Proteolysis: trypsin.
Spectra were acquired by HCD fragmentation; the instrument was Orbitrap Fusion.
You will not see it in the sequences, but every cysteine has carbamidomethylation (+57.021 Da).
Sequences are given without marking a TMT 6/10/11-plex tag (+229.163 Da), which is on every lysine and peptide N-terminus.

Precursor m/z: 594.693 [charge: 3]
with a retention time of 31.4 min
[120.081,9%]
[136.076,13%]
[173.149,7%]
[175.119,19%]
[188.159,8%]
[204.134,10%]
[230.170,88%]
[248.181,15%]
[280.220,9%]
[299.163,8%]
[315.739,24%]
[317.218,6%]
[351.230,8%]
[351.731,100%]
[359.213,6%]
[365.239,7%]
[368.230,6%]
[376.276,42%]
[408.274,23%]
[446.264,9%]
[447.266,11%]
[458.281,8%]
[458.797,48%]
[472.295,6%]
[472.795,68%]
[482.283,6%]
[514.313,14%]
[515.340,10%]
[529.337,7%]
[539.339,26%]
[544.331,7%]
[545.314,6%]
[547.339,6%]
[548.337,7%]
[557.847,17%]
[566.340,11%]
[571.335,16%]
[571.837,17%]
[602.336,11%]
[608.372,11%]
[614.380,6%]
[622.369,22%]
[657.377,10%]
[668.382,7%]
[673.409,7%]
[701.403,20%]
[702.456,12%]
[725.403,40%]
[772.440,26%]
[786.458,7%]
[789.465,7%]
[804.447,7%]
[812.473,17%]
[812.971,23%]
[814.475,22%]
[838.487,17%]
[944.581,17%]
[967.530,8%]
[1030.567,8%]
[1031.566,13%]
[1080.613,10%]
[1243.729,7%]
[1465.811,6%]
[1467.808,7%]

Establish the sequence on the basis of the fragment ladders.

Neutral mass 1781.057 Da (precursor m/z 594.693, 3+).

The y ladder begins at 19.018 (water plus a proton) and is read from the C-terminus:
y1 376.276: +357.258 = K(+229.16)
y2 539.339: +163.063 = Y
y3 668.382: +129.043 = E
y4 725.403: +57.021 = G
y5 838.487: +113.084 = L/I
y6 967.530: +129.043 = E
y7 1080.613: +113.083 = L/I
Interval from the last y ion to the full peptide (MH+): 701.45 = a gap (could be D + K(+229.16), after taking off the terminal +229.16, in either order)

b series read N-terminus first; origin at a proton (1.007):
b2 702.456: +701.449 = a gap (could be D + K(+229.16), after taking off the terminal +229.16, in either order)
b4 944.581: +242.125 = a gap (could be E + L/I, in either order)
b? 1243.729: +299.148 = a gap (could be L/I + W, in either order)
Delta mass, final b ion to full peptide (MH+ minus water): 520.32 = a gap (could be K(+229.16) + Y, in either order)

Sequence with mass gaps: (701.449 Da)LELGEYK. Leu and Ile weigh the same, so both are written L.

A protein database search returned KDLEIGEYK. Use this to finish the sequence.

The gap of 701.449 is [TMT6plex]-K[TMT6plex]D, calculated 701.448.
Total: 1781.054 Da calculated, 1781.057 Da from the precursor.

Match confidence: confident, 99%
Fragment matches: y1 (376.276), y2 (539.339), y3 (668.382), y4 (725.403), y5 (838.487), y6 (967.530), y7 (1080.613), b2 (702.456), b2++ (351.731), b3++ (408.274), b4 (944.581), b4++ (472.795), b5++ (529.337), b6++ (557.847), b7 (1243.729), b7++ (622.369), Imm-Y (136.076), intact tag (230.170)